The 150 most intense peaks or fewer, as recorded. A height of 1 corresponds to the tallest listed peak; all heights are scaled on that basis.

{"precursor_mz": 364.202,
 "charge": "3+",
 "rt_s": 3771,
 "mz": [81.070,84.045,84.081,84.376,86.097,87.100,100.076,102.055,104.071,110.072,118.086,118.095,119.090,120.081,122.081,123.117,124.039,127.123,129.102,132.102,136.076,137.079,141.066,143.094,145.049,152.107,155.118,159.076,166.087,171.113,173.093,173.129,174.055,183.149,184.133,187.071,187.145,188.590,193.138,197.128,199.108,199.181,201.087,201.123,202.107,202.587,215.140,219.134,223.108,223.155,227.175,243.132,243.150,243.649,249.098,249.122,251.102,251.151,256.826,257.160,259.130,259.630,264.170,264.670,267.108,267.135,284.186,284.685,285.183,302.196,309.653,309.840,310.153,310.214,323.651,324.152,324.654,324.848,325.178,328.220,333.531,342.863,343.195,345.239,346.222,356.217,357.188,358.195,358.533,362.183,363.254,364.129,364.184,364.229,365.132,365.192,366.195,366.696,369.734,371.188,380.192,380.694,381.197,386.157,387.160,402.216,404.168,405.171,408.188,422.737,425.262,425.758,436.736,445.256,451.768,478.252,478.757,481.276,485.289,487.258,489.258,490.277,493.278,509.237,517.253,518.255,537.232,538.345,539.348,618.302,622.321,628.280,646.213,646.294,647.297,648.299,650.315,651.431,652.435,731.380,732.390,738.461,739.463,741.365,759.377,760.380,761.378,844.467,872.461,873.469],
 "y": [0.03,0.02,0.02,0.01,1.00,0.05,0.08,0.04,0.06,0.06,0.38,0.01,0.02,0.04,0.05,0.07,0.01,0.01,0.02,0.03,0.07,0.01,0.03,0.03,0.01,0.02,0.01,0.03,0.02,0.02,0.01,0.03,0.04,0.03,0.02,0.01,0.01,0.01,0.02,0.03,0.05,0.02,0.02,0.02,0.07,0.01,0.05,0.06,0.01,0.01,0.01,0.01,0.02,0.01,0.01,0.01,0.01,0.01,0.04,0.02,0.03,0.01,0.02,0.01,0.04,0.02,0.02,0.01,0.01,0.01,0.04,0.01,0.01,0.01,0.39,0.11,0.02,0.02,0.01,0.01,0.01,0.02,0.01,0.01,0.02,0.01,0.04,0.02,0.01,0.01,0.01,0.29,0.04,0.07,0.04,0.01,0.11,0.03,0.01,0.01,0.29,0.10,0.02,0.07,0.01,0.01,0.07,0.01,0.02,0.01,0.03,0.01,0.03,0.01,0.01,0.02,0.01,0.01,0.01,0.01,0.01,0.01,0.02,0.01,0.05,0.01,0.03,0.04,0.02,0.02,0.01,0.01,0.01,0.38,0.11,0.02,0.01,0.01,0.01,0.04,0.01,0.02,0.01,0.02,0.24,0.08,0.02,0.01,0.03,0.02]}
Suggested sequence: HEHIEILTV
Probability: 0.99
Mods: none | Monoisotopic mass: 1089.5819 Da | Intensity explained: 65% | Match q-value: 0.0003 | Protein match: Malignant T-cell-amplified sequence 1 (MCTS1, Q9ULC4) | Neutral mass: 1089.584 Da
Labelled peaks:
84.05,Imm-E-H2O
86.10,Imm-L/I
87.10,Imm-L/I M+1
100.08,y1-H2O
102.06,Imm-E
110.07,Imm-H
118.09,y1
119.09,y1 M+1
187.15,int(LT-CO)
197.13,int(LT-H2O)
199.18,int(IL-CO)
201.12,y2-H2O
202.59,b3++
215.14,int(LT)
219.13,y2
223.16,int(HI-CO)
227.18,int(IL)
243.13,int(IE)
249.10,b2-H2O
251.15,int(HI)
259.13,b4++
259.63,b4++ M+1
267.11,b2
323.65,b5++
324.15,b5++ M+1
324.65,b5++ M+2
356.22,int(IEI)
371.19,b6-H2O++
380.19,b6++
380.69,b6++ M+1
381.20,b6++ M+2
386.16,b3-H2O
387.16,b3-H2O M+1
404.17,b3
405.17,b3 M+1
436.74,b7++
478.25,b8-H2O++
478.76,b8-H2O++ M+1
487.26,b8++
489.26,a4
493.28,int(HIEI)
509.24,int(EHIE)
517.25,b4
518.26,b4 M+1
618.30,a5
628.28,b5-H2O
646.29,b5
647.30,b5 M+1
648.30,b5 M+2
731.38,a6
741.37,b6-H2O
759.38,b6
760.38,b6 M+1
761.38,b6 M+2
844.47,a7
872.46,b7
873.47,b7 M+1

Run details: Organism(s): Homo sapiens. Sample details: strain: HMy2.C1R transfected with HLA-B*40:02; material: B lymphoblastoid cells; extract: HLA class I-bound peptides (W6/32 immunoaffinity, acid elution). No digest: the peptides were measured without adding a protease. Instrument = Q Exactive; fragmentation = HCD.